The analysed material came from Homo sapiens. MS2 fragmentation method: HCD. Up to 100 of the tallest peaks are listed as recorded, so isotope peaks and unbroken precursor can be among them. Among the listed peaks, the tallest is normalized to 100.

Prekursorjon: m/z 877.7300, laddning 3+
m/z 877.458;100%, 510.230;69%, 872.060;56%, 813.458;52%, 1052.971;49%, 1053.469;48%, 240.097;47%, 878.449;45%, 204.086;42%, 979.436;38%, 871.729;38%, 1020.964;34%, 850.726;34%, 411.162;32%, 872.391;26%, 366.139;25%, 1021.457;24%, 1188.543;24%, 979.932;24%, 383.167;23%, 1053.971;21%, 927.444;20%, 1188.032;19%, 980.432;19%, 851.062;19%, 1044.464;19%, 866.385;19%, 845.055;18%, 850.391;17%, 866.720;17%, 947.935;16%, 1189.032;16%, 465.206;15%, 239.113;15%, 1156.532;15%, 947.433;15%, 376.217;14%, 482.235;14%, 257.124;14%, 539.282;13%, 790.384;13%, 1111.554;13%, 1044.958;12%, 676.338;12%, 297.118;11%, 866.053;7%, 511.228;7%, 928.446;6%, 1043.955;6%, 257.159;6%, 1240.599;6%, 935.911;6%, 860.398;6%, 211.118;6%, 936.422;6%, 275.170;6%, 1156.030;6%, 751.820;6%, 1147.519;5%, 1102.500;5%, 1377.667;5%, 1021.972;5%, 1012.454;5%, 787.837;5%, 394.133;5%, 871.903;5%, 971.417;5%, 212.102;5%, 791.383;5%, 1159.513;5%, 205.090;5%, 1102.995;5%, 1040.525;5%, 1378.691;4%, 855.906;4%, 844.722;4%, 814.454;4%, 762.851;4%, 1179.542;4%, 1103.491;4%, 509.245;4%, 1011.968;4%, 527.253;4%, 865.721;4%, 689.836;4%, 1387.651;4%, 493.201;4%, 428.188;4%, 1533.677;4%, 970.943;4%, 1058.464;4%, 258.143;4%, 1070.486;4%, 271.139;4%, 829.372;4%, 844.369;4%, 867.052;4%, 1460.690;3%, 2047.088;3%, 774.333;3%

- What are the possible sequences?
  QQGNVFSC(cam)SVM(ox)HEALHNHYTQK
Posterior probability: 99%
Close rivals: n/a

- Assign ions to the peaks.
  239.113 is b2-H2O; 240.097 is b2-NH3; 257.124 is b2; 257.159 is y2-H2O; 258.143 is y2-NH3; 271.139 is GNV internal; 275.170 is y2; 297.118 is b3-NH3; 376.217 is y3; 411.162 is b4-NH3; 428.188 is b4; 509.245 is b5-H2O; 510.230 is b5-NH3; 527.253 is b5; 539.282 is y4; 676.338 is y5; 751.820 is b13-H2O++; 762.851 is y12++; 790.384 is y6; 791.383 is y6 13C; 844.369 is b15-NH3++; 855.906 is y14++; 871.729 is p-H2O+++; 872.060 is p-H2O+++ 13C; 872.391 is p-H2O+++ 13C2; 927.444 is y7; 928.446 is y7 13C; 935.911 is y15++; 947.433 is y16-CH4SO++; 947.935 is y16-CH4SO++ 13C; 979.436 is y16++; 979.932 is y16++ 13C; 980.432 is y16++ 13C2; 1020.964 is y17-CH4SO++; 1021.457 is y17-CH4SO++ 13C; 1040.525 is y8; 1043.955 is y17-H2O++; 1044.464 is y17-NH3++; 1044.958 is y17-NH3++ 13C; 1052.971 is y17++; 1053.469 is y17++ 13C; 1053.971 is y17++ 13C2; 1102.500 is y18++; 1102.995 is y18++ 13C; 1103.491 is y18++ 13C2; 1111.554 is y9; 1156.030 is y20-CH4SO++; 1156.532 is y20-CH4SO++ 13C; 1159.513 is y19++; 1188.032 is y20++; 1188.543 is y20++ 13C; 1240.599 is y10; 1377.667 is y11; 1460.690 is y12-CH4SO

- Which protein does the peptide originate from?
  Immunoglobulin gamma-1 heavy chain (P0DOX5), residues 420 to 441; it is shared, with other genes numbering 2.